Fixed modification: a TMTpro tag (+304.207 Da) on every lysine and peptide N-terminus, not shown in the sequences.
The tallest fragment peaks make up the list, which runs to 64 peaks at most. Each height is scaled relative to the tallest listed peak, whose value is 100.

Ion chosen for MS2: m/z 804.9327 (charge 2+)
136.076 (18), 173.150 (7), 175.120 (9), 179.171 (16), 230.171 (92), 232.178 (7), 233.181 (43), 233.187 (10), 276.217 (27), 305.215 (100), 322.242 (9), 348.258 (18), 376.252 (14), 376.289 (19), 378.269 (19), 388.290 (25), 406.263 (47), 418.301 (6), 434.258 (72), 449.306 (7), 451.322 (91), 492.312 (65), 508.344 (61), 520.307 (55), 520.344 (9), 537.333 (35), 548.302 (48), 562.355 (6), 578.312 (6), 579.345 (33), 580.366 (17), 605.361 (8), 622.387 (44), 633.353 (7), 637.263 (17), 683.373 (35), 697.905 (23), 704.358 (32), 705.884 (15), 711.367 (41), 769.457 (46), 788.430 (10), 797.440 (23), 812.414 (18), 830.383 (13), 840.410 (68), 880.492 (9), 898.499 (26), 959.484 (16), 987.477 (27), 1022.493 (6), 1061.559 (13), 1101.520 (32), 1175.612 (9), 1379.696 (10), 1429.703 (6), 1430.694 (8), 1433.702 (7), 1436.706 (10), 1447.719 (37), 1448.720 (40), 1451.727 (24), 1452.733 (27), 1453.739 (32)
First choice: ENYEFNGK [99%]
Mods: only the fixed ones | Elemental formula: C60[13C]14H111N13[15N]4O22 | Precursor mass error: +4.2 ppm | Share of listed intensity explained: 51% | Cleavages seen: 7 of 7 | Order not shown by the fragments: none
Annotated peaks:
| m/z | ion |
|---|---|
| 136.08 | imm. Y |
| 305.22 | whole tag |
| 406.26 | a1 |
| 434.26 | b1 |
| 451.32 | y1 |
| 508.34 | y2 |
| 520.31 | a2 |
| 548.30 | b2 |
| 605.36 | y3-NH3 |
| 622.39 | y3 |
| 683.37 | a3 |
| 711.37 | b3 |
| 769.46 | y4 |
| 812.41 | a4 |
| 840.41 | b4 |
| 880.49 | y5-H2O |
| 898.50 | y5 |
| 959.48 | a5 |
| 987.48 | b5 |
| 1061.56 | y6 |
| 1101.52 | b6 |
| 1175.61 | y7 |

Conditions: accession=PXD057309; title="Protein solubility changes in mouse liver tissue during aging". The sample under study is from Mus musculus. Sample details: run type: fraction series; material: liver; fraction: 31. Enzymatic digestion was performed using trypsin. Instrument: Orbitrap Exploris 480; fragmentation: HCD.